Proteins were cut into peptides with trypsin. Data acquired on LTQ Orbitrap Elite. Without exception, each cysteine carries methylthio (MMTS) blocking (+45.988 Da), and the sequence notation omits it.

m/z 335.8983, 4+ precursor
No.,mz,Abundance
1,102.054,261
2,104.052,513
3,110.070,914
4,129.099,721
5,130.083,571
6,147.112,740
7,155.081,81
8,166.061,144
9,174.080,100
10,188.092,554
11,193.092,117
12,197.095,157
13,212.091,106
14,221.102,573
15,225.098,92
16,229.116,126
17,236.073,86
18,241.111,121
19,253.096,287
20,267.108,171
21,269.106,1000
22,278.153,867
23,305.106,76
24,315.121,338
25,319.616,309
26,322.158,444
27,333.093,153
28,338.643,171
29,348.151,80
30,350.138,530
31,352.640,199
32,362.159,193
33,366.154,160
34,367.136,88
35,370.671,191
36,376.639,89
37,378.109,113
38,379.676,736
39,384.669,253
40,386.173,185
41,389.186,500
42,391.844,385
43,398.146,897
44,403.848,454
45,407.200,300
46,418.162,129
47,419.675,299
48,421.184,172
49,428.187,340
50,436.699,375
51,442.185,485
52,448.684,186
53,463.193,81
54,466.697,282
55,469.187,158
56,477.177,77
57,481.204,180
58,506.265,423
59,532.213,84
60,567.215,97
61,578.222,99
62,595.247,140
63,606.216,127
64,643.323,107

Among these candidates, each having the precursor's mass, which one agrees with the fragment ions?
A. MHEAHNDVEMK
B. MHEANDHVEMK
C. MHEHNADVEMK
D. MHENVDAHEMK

The answer is B, MHEANDHVEMK.

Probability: 99%
Labelled peaks:
Imm-E: 102.054
Imm-M: 104.052
Imm-H: 110.070
y1: 147.112
int VE: 229.116
a2: 241.111
int HE: 267.108
b2: 269.106
y2: 278.153
int NDH: 367.136
y6-H2O^2+: 370.671
y6^2+: 379.676
y3-H2O: 389.186
b3: 398.146
y10^3+: 403.848
y3: 407.200
b7^2+: 418.162
y7-NH3^2+: 428.187
y7^2+: 436.699
b4: 469.187
int DHVE: 481.204
y4: 506.265
b9^2+: 532.213
y5: 643.323